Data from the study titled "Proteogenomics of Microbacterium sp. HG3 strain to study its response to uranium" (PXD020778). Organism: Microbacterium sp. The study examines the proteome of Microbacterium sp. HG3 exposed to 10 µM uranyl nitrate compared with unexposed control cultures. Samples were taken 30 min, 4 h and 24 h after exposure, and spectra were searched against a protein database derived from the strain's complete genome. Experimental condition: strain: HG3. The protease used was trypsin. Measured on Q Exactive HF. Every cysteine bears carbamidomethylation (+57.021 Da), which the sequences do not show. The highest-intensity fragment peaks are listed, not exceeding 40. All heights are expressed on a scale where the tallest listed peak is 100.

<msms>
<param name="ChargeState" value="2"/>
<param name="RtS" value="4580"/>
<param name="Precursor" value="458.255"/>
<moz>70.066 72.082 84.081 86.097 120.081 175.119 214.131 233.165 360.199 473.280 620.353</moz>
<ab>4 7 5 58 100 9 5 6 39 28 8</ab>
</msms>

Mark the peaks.
175.119 = y1 | 360.199 = y3 | 473.280 = y4 | 620.353 = y5 | 86.097 = imm. L/I | 120.081 = imm. F

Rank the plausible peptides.
[Gln->pyro-Glu]-QALFIANR (confidence 0.99)

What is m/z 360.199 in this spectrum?
m/z 360.199 is due to y3, that is, the last 3 residues (ANR), charge 1+.